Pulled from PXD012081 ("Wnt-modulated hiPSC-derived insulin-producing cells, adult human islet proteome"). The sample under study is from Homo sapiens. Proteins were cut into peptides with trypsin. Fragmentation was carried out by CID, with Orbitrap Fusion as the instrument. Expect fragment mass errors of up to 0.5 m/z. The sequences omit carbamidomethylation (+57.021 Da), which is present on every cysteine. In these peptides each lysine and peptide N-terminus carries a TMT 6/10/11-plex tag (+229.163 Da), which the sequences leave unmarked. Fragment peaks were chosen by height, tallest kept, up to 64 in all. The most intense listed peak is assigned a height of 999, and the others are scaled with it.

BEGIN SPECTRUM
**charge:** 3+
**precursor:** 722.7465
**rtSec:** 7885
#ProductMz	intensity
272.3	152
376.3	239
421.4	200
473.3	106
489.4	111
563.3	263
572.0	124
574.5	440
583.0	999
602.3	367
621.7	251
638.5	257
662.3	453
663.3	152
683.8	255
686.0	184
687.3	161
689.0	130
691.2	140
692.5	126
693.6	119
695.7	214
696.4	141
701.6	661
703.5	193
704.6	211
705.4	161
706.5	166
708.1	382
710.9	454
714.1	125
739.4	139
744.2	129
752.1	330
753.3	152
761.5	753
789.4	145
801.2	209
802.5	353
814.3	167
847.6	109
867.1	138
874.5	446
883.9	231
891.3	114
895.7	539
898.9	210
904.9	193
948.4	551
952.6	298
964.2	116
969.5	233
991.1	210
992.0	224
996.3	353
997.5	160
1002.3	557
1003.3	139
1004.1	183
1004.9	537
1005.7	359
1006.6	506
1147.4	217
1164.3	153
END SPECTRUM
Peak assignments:
421.4,y7 2+
583.0,y10 2+
703.5,y12 2+
802.5,y14 2+
867.1,y15 2+
895.7,y16 2+
563.3,b3
662.3,b4
874.5,b6
1002.3,b7
883.9,b14 2+
996.3,b16 2+
710.9,b11-H2O 2+
761.5,b5 or b12-H2O 2+
1003.3,b7 isotope
Top hit: FGEVVLQPPELTARPQR
How sure: confident
Modified residues: only the fixed ones
Elemental formula: C95[13C]4H161N26[15N]O27
Mass error: +0.8 ppm
Backbone bonds with an ion: 10 of 16
Protein match: Coiled-coil domain-containing protein 137 (CCDC137, Q6PK04)
Protein's organism: Homo sapiens
Measured neutral mass: 2165.218 Da
Residues whose order the peaks leave open: P8-E10, L11-R14, P15-Q16